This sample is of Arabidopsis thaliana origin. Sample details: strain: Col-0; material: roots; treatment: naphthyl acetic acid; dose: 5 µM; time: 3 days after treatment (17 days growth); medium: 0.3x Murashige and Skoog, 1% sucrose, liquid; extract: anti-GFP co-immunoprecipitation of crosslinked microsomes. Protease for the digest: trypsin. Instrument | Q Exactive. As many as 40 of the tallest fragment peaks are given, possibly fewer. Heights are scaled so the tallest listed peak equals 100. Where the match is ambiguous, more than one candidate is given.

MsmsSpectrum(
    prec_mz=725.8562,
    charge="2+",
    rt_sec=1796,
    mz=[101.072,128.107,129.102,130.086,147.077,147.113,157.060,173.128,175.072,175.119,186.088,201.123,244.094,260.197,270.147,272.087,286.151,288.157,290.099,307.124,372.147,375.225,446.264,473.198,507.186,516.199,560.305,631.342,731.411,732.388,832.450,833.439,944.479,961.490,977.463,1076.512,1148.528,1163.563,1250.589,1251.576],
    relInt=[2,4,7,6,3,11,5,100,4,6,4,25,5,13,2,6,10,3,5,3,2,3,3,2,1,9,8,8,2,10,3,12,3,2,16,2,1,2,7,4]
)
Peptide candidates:
- SISSDQTTANAN(deam)IK, near certain
Mods: deamidation on N12
Calculated monoisotopic mass: 1449.6947 Da
Cleavages seen: 12 of 13
Order not shown by the fragments: S1-I2
Labelled peaks:
173.128 a2+
201.123 b2+
260.197 y2+
833.439 y8+
147.113 y1+
732.388 y7+
631.342 y6+
560.305 y5+
1250.589 y12+
129.102 y1-H2O+
130.086 y1-NH3+
272.087 internal SSD-H2O
157.060 internal SS-H2O
244.094 internal DQ
290.099 internal SSD
175.072 internal SS
186.088 internal AN
944.479 y9-NH3+
375.225 y3+
147.077 internal SS-CO
446.264 y4+
288.157 b3+
101.072 imm Q
270.147 b3-H2O+
1163.563 y11+
1076.512 y10+
961.490 y9+